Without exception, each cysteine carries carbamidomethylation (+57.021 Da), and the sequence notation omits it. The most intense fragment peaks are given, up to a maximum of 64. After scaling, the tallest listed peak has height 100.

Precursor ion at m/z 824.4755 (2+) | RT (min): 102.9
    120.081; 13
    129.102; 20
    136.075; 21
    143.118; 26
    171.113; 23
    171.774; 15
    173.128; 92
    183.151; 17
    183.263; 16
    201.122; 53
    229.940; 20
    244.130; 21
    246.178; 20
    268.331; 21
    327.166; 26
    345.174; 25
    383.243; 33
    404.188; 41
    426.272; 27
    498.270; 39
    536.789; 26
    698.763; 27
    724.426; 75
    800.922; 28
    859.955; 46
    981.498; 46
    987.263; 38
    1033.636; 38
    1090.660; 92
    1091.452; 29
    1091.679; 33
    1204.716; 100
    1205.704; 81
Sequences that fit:
* TVSGVNGPLVILDHVK [near certain, 99%]
PTMs: none
Molecular formula: C74H126N20O22
Calculated mass: 1646.9356 Da
Precursor error: +0.5 ppm
Explained intensity: 52%
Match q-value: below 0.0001
Source protein: V-type proton ATPase subunit B, brain isoform (Atp6v1b2, P62814)
Protein's organism: Mus musculus
Observed mass: 1646.936 Da
Explained peaks:
m/z 129.10: y1-H2O
m/z 173.13: a2
m/z 201.12: b2
m/z 244.13: int(VSG)
m/z 246.18: y2
m/z 327.17: b4-H2O
m/z 345.17: b4
m/z 383.24: y3
m/z 498.27: y4
m/z 724.43: y6
m/z 1033.64: y9
m/z 1090.66: y10
m/z 1204.72: y11

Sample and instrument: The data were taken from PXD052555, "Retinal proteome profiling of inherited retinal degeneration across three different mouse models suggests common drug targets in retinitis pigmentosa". Sample organism: Mus musculus. Retinal proteomes of inherited retinal degeneration mouse models were compared with age- and sex-matched wild-type mice to find shared disease pathways and possible drug targets in retinitis pigmentosa. This set holds the rd10 cohort reared in darkness to postnatal day 28, then moved to cyclic light and sampled at postnatal day 38, with 6 rd10 and 6 wild-type retinas analysed by data-dependent acquisition. Cleavage enzyme: trypsin. Mass spectrometer: Q Exactive. Fragmentation method: HCD.